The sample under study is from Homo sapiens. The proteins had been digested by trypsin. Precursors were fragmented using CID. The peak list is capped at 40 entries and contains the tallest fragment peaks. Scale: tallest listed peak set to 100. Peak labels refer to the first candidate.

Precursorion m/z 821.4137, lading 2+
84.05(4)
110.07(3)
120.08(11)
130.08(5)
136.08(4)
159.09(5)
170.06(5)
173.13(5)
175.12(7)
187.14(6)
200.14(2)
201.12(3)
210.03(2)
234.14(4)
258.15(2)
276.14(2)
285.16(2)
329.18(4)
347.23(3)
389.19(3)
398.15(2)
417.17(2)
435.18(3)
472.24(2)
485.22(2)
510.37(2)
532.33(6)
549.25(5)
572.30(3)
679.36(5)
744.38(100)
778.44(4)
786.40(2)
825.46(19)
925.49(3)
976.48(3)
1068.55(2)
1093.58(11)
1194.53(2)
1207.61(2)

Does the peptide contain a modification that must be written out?
Yes, oxidation on M4 and oxidation on M10.

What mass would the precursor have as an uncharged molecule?
Using (m/z − 1.00728) × 2, the mass is 1640.813 Da.

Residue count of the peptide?
Length: 14 residues.

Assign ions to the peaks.
1093.58 [y9]; 120.08 [imm. F]; 175.12 [y1]; 532.33 [y4]; 173.13 [a2]; 679.36 [y5]; 778.44 [y6]; 925.49 [y7]; 417.17 [b4-18]; 1207.61 [y10]

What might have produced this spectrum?
1) LSSM(+15.99)NPAFVM(+15.99)PFLR: 99%

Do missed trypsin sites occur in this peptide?
Count: 0.

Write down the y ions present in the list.
y1, y4, y5, y6, y7, y9 and y10.

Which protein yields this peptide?
Serine/threonine-protein kinase mTOR (MTOR, P42345), residues 718 to 731.